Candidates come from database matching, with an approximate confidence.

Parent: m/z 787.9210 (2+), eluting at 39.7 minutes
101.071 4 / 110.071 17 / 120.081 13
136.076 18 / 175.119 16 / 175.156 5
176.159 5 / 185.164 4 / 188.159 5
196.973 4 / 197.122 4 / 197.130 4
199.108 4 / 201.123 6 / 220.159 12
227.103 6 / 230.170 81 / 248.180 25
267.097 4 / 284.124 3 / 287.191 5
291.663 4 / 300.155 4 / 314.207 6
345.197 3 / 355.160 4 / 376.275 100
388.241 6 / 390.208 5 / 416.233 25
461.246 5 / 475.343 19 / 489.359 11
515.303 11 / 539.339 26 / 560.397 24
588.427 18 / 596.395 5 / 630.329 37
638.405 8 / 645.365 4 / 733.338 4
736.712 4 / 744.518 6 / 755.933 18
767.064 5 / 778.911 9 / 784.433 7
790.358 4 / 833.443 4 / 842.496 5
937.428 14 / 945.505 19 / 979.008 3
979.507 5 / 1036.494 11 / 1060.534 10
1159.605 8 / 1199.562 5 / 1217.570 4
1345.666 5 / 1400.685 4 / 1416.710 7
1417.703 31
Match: (tmt)-GEVDCGFVYK(tmt), 99%
PTMs: a TMT 6/10/11-plex tag on the N-terminus and a TMT 6/10/11-plex tag on K10
Chemical formula: C66[13C]8H113N13[15N]2O20S
Precursor mass error: +3.7 ppm
Intensity explained: 55%
Observed mass: 1573.827 Da
Order not fixed by the main ion series: none
Marked peaks:
120.08: imm. F
136.08: imm. Y
230.17: tag ion
287.19: b1
376.28: y1
388.24: a2
416.23: b2
515.30: b3
539.34: y2
630.33: b4
638.41: y3
733.34: b5
778.91: p-18^2
790.36: b6
842.50: y5
937.43: b7
945.51: y6
1036.49: b8
1060.53: y7
1159.61: y8
1199.56: b9

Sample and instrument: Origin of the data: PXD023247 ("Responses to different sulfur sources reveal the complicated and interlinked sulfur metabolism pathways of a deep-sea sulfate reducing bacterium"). The sample derives from Oceanidesulfovibrio marinus. The sample: run type: fraction series; strain: CS1; material: cells. Cleaved with trypsin. Data were collected with HCD fragmentation on Q Exactive Plus.